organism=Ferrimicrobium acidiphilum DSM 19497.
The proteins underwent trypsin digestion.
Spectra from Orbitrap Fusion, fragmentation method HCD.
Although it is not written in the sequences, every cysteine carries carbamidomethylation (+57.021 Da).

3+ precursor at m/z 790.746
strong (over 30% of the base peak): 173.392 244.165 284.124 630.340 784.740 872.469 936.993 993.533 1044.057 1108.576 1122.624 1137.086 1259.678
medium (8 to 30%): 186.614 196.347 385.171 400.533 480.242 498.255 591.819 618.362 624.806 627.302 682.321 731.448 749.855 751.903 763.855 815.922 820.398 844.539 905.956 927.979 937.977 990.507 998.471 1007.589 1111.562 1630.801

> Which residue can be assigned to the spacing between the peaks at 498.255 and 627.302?
Between the peaks lies a gap of 129.047, matching glutamate (E), for which the residue mass is 129.043.

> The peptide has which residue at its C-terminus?
Lysine, symbol K.

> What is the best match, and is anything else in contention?
#1 PGETIELEEIHDYLLGLGFPK, 0.99

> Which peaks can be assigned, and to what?
y2 (244.165), b3 (284.124), b4 (385.171), b5-H2O (480.242), b5 (498.255), y6 (618.362), b11++ (624.806), b6 (627.302), y11++ (630.340), b12++ (682.321), y7 (731.448), b13++ (763.855), precursor-H2O+++ (784.740), y14++ (815.922), b14++ (820.398), y8 (844.539), y15++ (872.469), y16-H2O++ (927.979), y16++ (936.993), b18++ (990.507), y17++ (993.533), b9 (998.471), y9 (1007.589), y18++ (1044.057), y19++ (1108.576), b10 (1111.562), y10 (1122.624), y20++ (1137.086), y11 (1259.678)

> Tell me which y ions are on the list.
y2, y6, y7, y8, y9, y10, y11, y14, y15, y16, y17, y18, y19 and y20.